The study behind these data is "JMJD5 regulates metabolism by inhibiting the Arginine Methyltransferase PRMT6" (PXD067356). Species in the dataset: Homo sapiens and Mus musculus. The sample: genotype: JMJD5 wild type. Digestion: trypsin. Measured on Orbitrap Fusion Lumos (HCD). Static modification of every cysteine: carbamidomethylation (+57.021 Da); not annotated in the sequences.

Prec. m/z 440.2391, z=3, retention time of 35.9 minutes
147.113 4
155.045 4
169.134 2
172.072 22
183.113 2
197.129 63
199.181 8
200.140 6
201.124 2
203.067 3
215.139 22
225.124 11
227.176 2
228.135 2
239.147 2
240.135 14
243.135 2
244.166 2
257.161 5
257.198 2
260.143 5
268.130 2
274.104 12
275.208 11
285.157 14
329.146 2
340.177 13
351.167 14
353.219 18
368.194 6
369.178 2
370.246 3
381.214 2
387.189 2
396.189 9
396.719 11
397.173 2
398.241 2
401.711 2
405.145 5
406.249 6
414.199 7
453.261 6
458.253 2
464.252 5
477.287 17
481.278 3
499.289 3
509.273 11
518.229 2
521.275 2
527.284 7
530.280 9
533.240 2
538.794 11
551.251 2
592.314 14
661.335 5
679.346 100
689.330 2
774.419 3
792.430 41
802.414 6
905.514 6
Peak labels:
147.113,y1
172.072,internal GN
183.113,internal IS-H2O
199.181,internal II-CO
200.140,internal NI-CO
201.124,internal IS
203.067,internal SD
215.139,a2
225.124,b2-H2O
227.176,internal II
228.135,internal NI
239.147,y4^2+
243.135,b2
257.198,y2-H2O
260.143,internal MK
274.104,internal SDA
275.208,y2
285.157,internal IGN
340.177,y6^2+
387.189,internal ISDA
396.189,b4-H2O
396.719,y7^2+
397.173,b4-NH3
398.241,internal IGNI
405.145,internal SDAM
406.249,y3
414.199,b4
453.261,y8^2+
477.287,y4
499.289,a5
509.273,b5-H2O
527.284,b5
530.280,y10-NH3^2+
538.794,y10^2+
592.314,y5
661.335,y6-H2O
679.346,y6
774.419,y7-H2O
792.430,y7
905.514,y8
Candidates:
1. EIGNIISDAMKK (0.99)
Monoisotopic mass: 1317.6962 Da
Intensity explained: 71%
Cleavages seen: 9 of 11
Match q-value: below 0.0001
Protein: 60 kDa heat shock protein, mitochondrial (HSPD1, P10809)
Location: 181-192
Measured neutral mass: 1317.695 Da
Order not fixed by the main ion series: E1-I2, G3-N4